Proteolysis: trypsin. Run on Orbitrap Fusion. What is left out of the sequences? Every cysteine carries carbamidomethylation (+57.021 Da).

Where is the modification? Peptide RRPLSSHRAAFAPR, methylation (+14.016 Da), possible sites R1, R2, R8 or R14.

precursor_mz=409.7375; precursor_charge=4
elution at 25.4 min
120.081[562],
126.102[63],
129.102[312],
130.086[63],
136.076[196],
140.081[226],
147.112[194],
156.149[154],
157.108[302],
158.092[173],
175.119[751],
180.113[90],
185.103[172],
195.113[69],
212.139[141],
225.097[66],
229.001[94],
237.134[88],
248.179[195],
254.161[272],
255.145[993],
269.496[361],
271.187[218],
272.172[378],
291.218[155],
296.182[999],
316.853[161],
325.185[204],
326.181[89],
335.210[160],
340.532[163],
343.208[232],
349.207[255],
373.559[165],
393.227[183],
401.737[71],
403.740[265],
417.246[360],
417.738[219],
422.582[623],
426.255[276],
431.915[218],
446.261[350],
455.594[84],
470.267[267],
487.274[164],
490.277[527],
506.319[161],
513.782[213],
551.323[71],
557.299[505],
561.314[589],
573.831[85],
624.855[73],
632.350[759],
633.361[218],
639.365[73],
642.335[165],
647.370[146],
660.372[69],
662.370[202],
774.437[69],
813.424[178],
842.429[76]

The observation of b2(2+) at 157.108, y8(2+) at 470.267 and y10(2+) at 557.299 is consistent with R8 and inconsistent with R2. Supporting ion data: y4 at 490.277, y5 at 561.314 and y6 at 632.350. Fit: R8, not R14. ion(s): b2(2+) at 157.108, y8(2+) at 470.267 and y10(2+) at 557.299 | fits: R8 | does not fit: R1. The site is R8: RRPLSSHR[Methyl]AAFAPR.

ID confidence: 90%
Interpreted peaks:
Imm-F 120.081
b2(2+) 157.108
y1-NH3 158.092
y1 175.119
internal SH 225.097
y2-H2O 254.161
y2-NH3 255.145
y2 272.172
b2-NH3 296.182
y3-NH3 326.181
y3 343.208
b6(2+) 349.207
y7-NH3(2+) 393.227
y7(2+) 401.737
b7(2+) 417.738
b11(3+) 431.915
b12(3+) 455.594
y8(2+) 470.267
y4 490.277
b4-NH3 506.319
y9(2+) 513.782
y10(2+) 557.299
y5 561.314
b10(2+) 573.831
y6 632.350
b11(2+) 647.370
y12(2+) 662.370